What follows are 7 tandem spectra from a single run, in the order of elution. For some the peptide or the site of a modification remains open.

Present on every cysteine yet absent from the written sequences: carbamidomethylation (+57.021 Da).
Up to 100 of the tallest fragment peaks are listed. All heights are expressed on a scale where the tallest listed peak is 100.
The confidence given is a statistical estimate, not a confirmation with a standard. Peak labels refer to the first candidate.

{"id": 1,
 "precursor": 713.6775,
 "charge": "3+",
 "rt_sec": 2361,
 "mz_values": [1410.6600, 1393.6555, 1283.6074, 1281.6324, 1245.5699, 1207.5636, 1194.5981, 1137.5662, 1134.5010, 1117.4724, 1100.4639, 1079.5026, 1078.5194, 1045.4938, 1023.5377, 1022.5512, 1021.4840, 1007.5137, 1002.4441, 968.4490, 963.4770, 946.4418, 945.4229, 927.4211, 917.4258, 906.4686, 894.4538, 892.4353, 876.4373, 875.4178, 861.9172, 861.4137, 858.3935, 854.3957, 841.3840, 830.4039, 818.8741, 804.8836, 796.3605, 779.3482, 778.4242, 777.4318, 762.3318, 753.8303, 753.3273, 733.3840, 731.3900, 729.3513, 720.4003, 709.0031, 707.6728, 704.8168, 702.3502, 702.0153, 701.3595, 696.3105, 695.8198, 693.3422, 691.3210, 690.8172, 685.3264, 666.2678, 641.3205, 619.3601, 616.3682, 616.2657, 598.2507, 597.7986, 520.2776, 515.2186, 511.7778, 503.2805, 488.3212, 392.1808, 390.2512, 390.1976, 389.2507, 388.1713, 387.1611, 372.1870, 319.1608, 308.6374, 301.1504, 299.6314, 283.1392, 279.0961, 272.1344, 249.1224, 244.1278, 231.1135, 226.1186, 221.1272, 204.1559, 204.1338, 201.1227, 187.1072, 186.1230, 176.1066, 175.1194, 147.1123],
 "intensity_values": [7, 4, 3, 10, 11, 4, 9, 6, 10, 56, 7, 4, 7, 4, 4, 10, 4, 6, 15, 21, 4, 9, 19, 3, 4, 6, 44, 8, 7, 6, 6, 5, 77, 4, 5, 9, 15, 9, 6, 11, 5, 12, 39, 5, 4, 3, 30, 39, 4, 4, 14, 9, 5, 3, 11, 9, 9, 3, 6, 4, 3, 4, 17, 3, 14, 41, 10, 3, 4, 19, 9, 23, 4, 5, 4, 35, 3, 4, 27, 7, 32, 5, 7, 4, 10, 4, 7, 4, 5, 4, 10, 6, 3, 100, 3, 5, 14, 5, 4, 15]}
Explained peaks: 147.1123: y1, 204.1338: y2, 319.1608: y3, 390.1976: y4, 503.2805: y5, 616.3682: y6, 731.3900: y7, 894.4538: y8, 1022.5512: y9, 511.7778: y9^2, 1137.5662: y10, 1194.5981: y11, 597.7986: y11^2, 1281.6324: y12, 641.3205: y12^2, 1410.6600: y13, 272.1344: b2, 387.1611: b3, 515.2186: b4, 616.2657: b5, 308.6374: b5^2, 729.3513: b6, 858.3935: b7, 945.4229: b8, 1002.4441: b9, 1117.4724: b10, 1245.5699: b11, 704.8168: b12^2, 762.3318: b13^2, 818.8741: b14^2, 875.4178: b15^2, 968.4490: b17^2, 186.1230: y2-H2O, 187.1072: y2-NH3, 301.1504: y3-H2O, 372.1870: y4-H2O, 876.4373: y8-H2O, 1393.6555: y13-NH3, 598.2507: b5-H2O, 299.6314: b5-H2O^2, 927.4211: b8-H2O, 695.8198: b12-H2O^2, 696.3105: b12-NH3^2, 753.3273: b13-H2O^2, 701.3595: a6, 917.4258: a8, 707.6728: prec-H2O^3, 244.1278: int DK, 279.0961: int YD, 392.1808: int YDI, 520.2776: int KYDI, 753.8303: b13-H2O^2+i
What it could be:
* RDDQTLESGDKYDIIADGK - 0.99
Calculated monoisotopic mass: 2138.0128 Da
Matched intensity: 78%

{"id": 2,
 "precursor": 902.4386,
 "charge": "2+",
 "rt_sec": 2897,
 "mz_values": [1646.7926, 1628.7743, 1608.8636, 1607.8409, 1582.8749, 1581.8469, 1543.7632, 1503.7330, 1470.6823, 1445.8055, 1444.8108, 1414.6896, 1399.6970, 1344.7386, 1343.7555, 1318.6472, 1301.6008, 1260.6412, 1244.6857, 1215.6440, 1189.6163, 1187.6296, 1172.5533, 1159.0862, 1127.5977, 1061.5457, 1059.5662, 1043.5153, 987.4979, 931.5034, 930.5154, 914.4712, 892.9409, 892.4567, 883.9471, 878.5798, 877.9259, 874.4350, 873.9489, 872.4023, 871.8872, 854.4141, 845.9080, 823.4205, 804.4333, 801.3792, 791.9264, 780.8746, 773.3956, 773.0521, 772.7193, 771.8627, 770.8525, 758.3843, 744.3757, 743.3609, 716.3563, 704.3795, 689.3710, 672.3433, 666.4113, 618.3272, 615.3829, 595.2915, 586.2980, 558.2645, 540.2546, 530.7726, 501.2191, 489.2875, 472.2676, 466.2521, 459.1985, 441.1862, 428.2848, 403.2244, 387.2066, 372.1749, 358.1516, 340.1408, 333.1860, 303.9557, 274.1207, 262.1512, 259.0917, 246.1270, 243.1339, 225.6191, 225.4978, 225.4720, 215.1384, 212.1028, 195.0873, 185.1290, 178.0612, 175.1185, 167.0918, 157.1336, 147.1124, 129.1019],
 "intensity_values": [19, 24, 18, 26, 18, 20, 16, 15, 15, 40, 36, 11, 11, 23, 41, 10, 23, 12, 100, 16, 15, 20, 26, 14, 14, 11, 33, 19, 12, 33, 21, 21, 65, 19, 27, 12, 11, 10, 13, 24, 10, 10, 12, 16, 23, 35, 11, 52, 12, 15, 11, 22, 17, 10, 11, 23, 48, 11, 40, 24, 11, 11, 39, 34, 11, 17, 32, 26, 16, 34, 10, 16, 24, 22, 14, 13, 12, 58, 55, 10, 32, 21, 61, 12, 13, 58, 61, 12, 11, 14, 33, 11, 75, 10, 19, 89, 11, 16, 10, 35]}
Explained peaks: -
What it could be: no reliable match
Some peaks fit a peptide that may have been co-isolated: IEELEEEIEAERASR (2+, m/z 901.94): 175.1185: y1, 243.1339: b2, 262.1512: y2, 333.1860: y3, 372.1749: b3, 489.2875: y4, 618.3272: y5, 689.3710: y6, 1628.7743: b14

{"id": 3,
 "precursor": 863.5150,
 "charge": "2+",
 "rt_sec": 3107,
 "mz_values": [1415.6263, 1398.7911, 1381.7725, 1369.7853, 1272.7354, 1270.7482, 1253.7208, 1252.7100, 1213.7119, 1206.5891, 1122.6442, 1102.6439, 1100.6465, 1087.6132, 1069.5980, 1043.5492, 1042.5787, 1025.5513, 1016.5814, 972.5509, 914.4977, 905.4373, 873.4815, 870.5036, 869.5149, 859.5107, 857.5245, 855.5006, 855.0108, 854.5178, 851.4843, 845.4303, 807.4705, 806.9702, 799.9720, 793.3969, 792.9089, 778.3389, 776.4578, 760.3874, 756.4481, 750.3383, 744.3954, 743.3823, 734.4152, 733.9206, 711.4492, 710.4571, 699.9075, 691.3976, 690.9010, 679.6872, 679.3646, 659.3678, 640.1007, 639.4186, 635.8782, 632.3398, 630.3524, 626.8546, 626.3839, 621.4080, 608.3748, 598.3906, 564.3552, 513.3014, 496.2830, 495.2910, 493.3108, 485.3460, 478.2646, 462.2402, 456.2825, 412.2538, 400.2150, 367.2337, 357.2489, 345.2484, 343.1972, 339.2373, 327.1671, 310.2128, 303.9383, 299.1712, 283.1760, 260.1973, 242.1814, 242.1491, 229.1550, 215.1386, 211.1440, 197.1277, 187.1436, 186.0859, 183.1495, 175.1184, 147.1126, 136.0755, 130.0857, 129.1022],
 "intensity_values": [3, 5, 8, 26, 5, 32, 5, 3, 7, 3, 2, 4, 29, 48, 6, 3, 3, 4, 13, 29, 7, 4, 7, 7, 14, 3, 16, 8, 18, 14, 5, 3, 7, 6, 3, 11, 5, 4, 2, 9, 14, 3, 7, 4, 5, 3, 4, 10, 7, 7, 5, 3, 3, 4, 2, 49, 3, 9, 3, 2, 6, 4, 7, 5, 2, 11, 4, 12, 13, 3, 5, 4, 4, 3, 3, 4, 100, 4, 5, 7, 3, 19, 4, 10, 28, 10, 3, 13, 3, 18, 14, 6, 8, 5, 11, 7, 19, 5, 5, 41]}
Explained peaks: 147.1126: y1, 260.1973: y2, 357.2489: y3, 485.3460: y4, 639.4186: y6, 710.4571: y7, 857.5245: y8, 972.5509: y9, 1100.6465: y10, 1270.7482: y12, 635.8782: y12^2, 1398.7911: y13, 699.9075: y13^2, 756.4481: y14^2, 806.9702: y15^2, 215.1386: b2, 456.2825: b4, 513.3014: b5, 626.3839: b6, 869.5149: b8, 1016.5814: b9, 1087.6132: b10, 1369.7853: b13, 733.9206: b14^2, 129.1022: y1-H2O, 130.0857: y1-NH3, 339.2373: y3-H2O, 478.2646: y9-NH3^2, 1253.7208: y12-NH3, 1381.7725: y13-NH3, 690.9010: y13-H2O^2, 691.3976: y13-NH3^2, 197.1277: b2-H2O, 310.2128: b3-H2O, 495.2910: b5-H2O, 608.3748: b6-H2O, 1069.5980: b10-H2O, 187.1436: a2, 598.3906: a6, 854.5178: prec-H2O^2, 855.0108: prec-NH3^2, 183.1495: int PL-CO, 186.0859: int QG, 211.1440: int PL, 242.1491: int IQ, 283.1760: int PGK, 299.1712: int IQG, 343.1972: int TIQ, 412.2538: int IQGL, 493.3108: int PGKPL, 807.4705: y15^2+i
What it could be:
* LTIQGLKDFAPGKPLK - 0.99
Calculated monoisotopic mass: 1725.0189 Da
Matched intensity: 78%

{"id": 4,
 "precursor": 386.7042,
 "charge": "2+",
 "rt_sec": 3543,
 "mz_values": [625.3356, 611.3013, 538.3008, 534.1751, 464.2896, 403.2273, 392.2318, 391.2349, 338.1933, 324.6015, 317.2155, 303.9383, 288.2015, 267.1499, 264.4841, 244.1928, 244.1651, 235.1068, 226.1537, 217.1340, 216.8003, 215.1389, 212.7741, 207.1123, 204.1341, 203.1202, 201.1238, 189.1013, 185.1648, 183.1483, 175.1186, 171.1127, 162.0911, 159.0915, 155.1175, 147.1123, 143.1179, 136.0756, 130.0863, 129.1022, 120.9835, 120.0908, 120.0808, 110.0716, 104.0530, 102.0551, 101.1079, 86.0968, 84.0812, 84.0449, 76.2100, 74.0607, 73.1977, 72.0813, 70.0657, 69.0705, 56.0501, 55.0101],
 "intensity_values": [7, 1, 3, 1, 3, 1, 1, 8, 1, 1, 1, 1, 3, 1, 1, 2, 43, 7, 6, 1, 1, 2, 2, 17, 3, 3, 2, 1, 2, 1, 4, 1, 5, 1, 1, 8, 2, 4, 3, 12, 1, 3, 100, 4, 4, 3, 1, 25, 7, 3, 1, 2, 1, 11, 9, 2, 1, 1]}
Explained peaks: -
What it could be: none found

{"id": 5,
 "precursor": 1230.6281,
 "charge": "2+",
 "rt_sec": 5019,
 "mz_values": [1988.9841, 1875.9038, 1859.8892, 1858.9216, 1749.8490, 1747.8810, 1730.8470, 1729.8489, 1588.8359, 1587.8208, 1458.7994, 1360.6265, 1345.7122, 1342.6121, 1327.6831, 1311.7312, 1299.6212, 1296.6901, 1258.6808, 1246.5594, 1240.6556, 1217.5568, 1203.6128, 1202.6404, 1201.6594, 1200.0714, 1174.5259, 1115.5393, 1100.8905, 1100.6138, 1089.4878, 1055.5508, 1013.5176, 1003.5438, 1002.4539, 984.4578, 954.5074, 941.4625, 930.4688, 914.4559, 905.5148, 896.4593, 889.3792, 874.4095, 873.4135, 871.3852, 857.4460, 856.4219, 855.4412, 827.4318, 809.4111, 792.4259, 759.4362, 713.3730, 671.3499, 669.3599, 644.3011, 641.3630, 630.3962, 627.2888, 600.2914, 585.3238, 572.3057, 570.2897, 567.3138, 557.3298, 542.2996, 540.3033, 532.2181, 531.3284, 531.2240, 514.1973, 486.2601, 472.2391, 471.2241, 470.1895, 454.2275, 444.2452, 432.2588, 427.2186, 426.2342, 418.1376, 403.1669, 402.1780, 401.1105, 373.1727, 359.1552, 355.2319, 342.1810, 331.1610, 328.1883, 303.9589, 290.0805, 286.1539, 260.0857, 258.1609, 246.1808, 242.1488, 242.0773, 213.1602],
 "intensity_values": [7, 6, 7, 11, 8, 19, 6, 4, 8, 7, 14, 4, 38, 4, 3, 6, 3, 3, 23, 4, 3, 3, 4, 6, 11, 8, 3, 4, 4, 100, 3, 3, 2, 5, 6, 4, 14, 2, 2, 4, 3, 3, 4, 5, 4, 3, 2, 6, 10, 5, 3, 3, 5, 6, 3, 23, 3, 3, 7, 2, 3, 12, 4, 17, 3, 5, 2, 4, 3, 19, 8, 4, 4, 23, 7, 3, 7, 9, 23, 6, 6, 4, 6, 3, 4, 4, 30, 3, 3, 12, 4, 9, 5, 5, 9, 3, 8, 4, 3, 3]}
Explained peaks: 246.1808: y2, 432.2588: y3, 531.3284: y4, 630.3962: y5, 759.4362: y6, 1100.6138: y9, 1201.6594: y10, 1258.6808: y11, 1345.7122: y12, 1458.7994: y13, 1587.8208: y14, 1747.8810: y15, 1875.9038: y16, 260.0857: b3, 359.1552: b4, 472.2391: b5, 585.3238: b6, 713.3730: b7, 873.4135: b8, 1002.4539: b9, 1115.5393: b10, 1360.6265: b13, 1240.6556: y11-H2O, 1729.8489: y15-H2O, 1730.8470: y15-NH3, 1858.9216: y16-NH3, 242.0773: b3-H2O, 454.2275: b5-H2O, 567.3138: b6-H2O, 1342.6121: b13-H2O, 331.1610: a4, 444.2452: a5, 557.3298: a6, 213.1602: int VI, 242.1488: int LQ, 258.1609: int VW-CO, 286.1539: int VW, 290.0805: int CE, 328.1883: int DVI, 342.1810: int PPF, 355.2319: int ILQ, 402.1780: int LQC, 403.1669: int CEI, 418.1376: int QCE, 471.2241: int PPFE, 531.2240: int LQCE, 570.2897: int PPFEV, 572.3057: int PFEVV, 669.3599: int PPFEVV, 1588.8359: y14+i
What it could be:
* GSDVILQCEISGTPPFEVVWVK - 0.99
Calculated monoisotopic mass: 2459.2406 Da
Matched intensity: 72%

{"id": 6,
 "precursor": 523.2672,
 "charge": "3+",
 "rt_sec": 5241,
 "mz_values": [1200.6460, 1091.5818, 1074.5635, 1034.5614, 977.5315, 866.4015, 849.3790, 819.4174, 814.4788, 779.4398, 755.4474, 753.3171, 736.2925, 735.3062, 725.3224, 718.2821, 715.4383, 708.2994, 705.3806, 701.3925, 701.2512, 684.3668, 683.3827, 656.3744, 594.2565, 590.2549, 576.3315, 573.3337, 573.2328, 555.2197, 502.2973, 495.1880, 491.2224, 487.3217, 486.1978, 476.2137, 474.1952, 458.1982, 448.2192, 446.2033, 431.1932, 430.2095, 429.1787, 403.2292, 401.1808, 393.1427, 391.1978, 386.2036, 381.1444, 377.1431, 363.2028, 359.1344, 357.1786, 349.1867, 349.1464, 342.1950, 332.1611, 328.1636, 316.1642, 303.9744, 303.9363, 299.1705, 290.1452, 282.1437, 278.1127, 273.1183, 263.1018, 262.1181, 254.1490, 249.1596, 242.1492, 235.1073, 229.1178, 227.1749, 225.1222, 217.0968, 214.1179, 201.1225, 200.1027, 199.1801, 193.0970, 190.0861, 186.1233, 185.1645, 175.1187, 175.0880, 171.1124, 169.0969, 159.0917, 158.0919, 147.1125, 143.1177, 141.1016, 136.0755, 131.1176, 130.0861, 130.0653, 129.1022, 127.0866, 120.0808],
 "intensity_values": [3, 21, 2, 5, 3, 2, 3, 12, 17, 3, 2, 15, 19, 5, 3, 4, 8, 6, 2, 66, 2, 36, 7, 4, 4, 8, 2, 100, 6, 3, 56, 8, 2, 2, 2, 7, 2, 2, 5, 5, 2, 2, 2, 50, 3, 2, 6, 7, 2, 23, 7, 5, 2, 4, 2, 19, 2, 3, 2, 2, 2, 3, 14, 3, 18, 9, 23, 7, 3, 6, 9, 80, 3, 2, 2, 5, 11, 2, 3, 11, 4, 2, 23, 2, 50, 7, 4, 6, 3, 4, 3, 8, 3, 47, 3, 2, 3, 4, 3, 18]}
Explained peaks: -
What it could be: unidentified
Some peaks fit a peptide that may have been co-isolated: DFNVGGYIQAVLDR (3+, m/z 522.93): 175.1187: y1, 263.1018: b2, 290.1452: y2, 377.1431: b3, 403.2292: y3, 476.2137: b4, 502.2973: y4, 573.3337: y5, 590.2549: b6, 701.3925: y6, 753.3171: b7, 814.4788: y7, 866.4015: b8, 1034.5614: y9, 1091.5818: y10

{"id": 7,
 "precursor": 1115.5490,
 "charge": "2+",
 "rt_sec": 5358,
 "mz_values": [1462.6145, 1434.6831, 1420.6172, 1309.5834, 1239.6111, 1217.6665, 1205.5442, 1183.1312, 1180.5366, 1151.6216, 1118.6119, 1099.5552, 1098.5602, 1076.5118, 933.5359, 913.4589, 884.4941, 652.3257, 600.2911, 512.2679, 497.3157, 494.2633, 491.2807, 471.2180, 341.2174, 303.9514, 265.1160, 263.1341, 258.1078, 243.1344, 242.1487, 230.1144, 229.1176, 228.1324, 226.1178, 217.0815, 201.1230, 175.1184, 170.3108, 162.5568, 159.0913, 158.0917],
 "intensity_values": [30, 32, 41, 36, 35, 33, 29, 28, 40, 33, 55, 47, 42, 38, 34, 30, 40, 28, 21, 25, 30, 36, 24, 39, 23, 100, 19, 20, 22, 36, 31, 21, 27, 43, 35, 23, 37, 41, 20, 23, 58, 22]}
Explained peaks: -
What it could be: no peptide assigned

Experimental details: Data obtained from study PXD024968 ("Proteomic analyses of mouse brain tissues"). Sample origin: Mus musculus. Digest: trypsin. Run on Q Exactive HF, fragmented with HCD.